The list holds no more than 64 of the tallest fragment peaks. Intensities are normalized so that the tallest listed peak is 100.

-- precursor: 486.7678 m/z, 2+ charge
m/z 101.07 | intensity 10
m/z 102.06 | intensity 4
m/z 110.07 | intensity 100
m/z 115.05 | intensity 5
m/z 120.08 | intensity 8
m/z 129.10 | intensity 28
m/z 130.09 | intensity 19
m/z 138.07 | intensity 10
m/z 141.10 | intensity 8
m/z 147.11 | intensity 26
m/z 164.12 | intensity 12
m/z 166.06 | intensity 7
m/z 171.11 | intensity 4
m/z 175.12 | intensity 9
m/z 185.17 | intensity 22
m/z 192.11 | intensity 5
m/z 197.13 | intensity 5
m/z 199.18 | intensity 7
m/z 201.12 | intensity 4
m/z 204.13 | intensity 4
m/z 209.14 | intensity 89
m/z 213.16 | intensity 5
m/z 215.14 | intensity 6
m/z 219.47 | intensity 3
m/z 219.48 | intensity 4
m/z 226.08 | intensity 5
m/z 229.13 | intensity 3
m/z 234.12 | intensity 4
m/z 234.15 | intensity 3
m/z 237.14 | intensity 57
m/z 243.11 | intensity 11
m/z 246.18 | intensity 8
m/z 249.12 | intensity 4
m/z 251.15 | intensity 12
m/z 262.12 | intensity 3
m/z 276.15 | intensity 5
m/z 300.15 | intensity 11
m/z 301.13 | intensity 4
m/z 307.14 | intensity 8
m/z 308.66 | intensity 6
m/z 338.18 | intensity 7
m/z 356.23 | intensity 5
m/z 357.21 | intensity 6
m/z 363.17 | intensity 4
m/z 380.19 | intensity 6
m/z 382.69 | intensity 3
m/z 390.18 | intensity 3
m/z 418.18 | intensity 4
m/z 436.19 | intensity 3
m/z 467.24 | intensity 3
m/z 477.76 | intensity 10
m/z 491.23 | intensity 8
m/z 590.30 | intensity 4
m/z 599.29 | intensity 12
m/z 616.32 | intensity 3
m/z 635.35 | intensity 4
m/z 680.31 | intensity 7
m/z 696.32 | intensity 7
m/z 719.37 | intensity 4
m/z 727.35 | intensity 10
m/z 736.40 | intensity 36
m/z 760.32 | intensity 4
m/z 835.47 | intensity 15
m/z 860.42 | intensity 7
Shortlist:
- HVTFNQVK	0.99
Chemical formula: C44H69N13O12
Error: +2.2 ppm
Intensity explained: 70%
Cleavages seen: 6 of 7
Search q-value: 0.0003
Taxon: Homo sapiens
Precursor neutral mass: 971.521 Da
Stretches of unproven order: F4-N5
Annotation: imm(H) (110.07), a2 (209.14), b2 (237.14), y6 (736.40), y1-H2O (129.10), y1 (147.11), y1-NH3 (130.09), y7 (835.47), b5 (599.29), int(NQ) (243.11), b5(2+) (300.15), imm(Q) (101.07), b6 (727.35), precursor-H2O(2+) (477.76), imm(F) (120.08), int(TFNQ) (491.23), y2 (246.18), b3 (338.18), y3-NH3 (357.21), y3-H2O (356.23), y5 (635.35), int(TF) (249.12), int(TFN) (363.17), int(VT) (201.12), b4-H2O(2+) (234.12), y6-NH3 (719.37), int(FNQ) (390.18), b4-H2O (467.24), int(FN) (262.12)

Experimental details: The sample is from Homo sapiens. Sample details: strain: U2OS; material: cells; treatment: MG132 (proteasome inhibitor); dose: 10 µM; time: 4 h; medium: DMEM with 10% fetal bovine serum; extract: diGly (K-ε-GG) antibody enrichment; fraction: pool P2. Digested with trypsin. The spectra come from Q Exactive, and fragmentation was by HCD.